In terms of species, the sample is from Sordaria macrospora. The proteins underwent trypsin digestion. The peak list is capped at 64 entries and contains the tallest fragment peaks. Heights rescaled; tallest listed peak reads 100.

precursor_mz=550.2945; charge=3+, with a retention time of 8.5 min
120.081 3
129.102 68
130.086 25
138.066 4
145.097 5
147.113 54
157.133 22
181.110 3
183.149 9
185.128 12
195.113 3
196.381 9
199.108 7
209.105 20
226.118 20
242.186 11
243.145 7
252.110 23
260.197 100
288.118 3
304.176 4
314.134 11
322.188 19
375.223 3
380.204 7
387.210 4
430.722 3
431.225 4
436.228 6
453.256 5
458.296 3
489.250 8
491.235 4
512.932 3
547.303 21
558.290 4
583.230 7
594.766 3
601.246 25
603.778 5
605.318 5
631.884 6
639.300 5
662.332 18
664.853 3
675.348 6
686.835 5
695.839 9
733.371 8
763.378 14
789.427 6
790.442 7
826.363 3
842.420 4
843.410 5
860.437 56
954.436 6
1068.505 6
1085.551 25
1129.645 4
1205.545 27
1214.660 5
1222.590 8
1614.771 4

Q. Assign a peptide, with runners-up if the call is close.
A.
- IAHNKPQPTDATDLK	99%

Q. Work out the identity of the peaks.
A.
| m/z | ion |
|---|---|
| 147.113 | y1 |
| 260.197 | y2 |
| 375.223 | y3 |
| 547.303 | y5 |
| 662.332 | y6 |
| 763.378 | y7 |
| 860.437 | y8 |
| 430.722 | y8^2+ |
| 1085.551 | y10 |
| 185.128 | b2 |
| 322.188 | b3 |
| 436.228 | b4 |
| 789.427 | b7 |
| 129.102 | y1-H2O |
| 130.086 | y1-NH3 |
| 242.186 | y2-H2O |
| 842.420 | y8-H2O |
| 843.410 | y8-NH3 |
| 1068.505 | y10-NH3 |
| 304.176 | b3-H2O |
| 686.835 | b13-NH3^2+ |
| 157.133 | a2 |
| 181.110 | int. AH-CO |
| 199.108 | int. PT |
| 209.105 | int. AH |
| 226.118 | int. PQ |
| 243.145 | int. NK |
| 252.110 | int. HN |
| 288.118 | int. TDA |
| 314.134 | int. PTD |
| 380.204 | int. HNK |
| 601.246 | int. PTDATD |

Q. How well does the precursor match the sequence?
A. The theoretical m/z is 550.2933, which gives an error of +2.2 ppm.

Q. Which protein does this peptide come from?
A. SWR1-complex protein 3 domain-containing protein (SMACR_07455, A0A8S8ZGD9), residues 496 to 510.

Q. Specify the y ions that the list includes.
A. y1, y2, y3, y5, y6, y7, y8 and y10.

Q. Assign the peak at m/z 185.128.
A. The annotation at m/z 185.128 is b2, which stands for the first 2 residues (IA), charge 1+.